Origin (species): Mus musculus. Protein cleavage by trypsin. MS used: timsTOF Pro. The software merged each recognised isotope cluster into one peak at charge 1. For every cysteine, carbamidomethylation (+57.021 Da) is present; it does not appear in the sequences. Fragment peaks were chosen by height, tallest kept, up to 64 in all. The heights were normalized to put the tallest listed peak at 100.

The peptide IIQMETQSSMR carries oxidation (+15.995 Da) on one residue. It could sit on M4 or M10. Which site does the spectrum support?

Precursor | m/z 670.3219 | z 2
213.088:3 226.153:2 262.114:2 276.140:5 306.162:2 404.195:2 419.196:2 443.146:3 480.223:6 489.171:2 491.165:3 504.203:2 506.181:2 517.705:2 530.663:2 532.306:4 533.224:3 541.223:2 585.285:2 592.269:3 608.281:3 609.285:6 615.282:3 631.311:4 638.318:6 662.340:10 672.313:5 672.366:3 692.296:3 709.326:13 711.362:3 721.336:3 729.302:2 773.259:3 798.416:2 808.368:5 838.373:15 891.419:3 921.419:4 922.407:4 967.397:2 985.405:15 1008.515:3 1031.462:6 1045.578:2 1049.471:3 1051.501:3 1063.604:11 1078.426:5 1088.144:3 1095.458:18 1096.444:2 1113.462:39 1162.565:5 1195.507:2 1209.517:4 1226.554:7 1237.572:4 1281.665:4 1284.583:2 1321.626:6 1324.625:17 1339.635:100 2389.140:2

y4 at 480.223, y6 at 709.326 and y7 at 838.373 can be explained by M4 but not by M10. The site turns out to be M4: IIQM[+15.9949]ETQSSMR.

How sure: 0.99
Fragment assignments: 306.16: y2, 480.22: y4, 608.28: y5, 631.31: b5, 638.32: parent-CH4SO++, 692.30: y6-NH3, 709.33: y6, 838.37: y7, 967.40: y8-H2O, 985.41: y8, 1049.47: y9-CH4SO, 1095.46: y9-H2O, 1096.44: y9-NH3, 1113.46: y9, 1209.52: y10-NH3, 1226.55: y10, 1339.64: parent